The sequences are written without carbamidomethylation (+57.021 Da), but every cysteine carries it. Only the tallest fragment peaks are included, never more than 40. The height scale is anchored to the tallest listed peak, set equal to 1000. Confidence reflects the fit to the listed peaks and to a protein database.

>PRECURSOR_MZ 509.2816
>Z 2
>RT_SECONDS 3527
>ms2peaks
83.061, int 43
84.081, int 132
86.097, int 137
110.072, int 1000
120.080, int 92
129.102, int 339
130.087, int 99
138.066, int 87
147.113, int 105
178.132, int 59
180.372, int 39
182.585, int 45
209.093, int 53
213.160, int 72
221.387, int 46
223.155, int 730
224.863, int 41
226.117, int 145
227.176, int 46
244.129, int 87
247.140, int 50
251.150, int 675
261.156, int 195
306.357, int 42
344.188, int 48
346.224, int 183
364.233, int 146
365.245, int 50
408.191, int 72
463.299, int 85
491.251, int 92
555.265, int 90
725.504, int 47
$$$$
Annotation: imm K-NH3 (84.081), imm L/I (86.097), imm H (110.072), imm F (120.080), y1-H2O+ (129.102), y1-NH3+ (130.087), y1+ (147.113), IV internal (213.160), a2+ (223.155), LI internal (227.176), y2-NH3+ (244.129), b2+ (251.150), y2+ (261.156), b3-H2O+ (346.224), b3+ (364.233), y3+ (408.191), b4+ (463.299), y4+ (555.265)
Rank 1: HLIVFM[Oxidation]NK
Certainty: 0.99
Alternative assignments: nothing close
Formula: C47H76N12O11S
Monoisotopic mass: 1016.5477 Da
Bond coverage: 6 of 7
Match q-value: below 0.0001
Protein: Elongation factor Tu (tuf, Q04N79)
Position in protein: 133-140
Organism: Streptococcus pneumoniae
Stretches of unproven order: H1-L2

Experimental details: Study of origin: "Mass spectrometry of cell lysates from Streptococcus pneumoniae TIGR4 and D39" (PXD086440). The study covers Streptococcus pneumoniae TIGR4 and Streptococcus pneumoniae D39. Experimental condition: strain: D39; genotype: wild type; material: cell lysate; extract: size-exclusion fractions 4-5, >10 kDa, SDS-PAGE band. Digestion was done with trypsin. The mass spectrometer used for acquisition was Q Exactive HF.